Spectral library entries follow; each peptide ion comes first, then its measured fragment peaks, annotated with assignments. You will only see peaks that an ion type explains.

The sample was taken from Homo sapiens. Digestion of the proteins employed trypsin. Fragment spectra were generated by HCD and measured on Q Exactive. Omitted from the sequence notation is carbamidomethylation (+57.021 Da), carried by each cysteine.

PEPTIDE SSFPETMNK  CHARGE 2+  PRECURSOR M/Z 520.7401
84.045: 112 Imm-E-H2O
84.081: 100 Imm-K-NH3
120.081: 999 Imm-F
129.102: 181 y1-H2O
147.076: 89 a2
147.112: 104 y1
175.071: 97 b2
261.155: 90 y2
328.150: 130 int. PET
360.175: 207 y6++
493.241: 126 y4
719.337: 294 y6
Probability: 0.99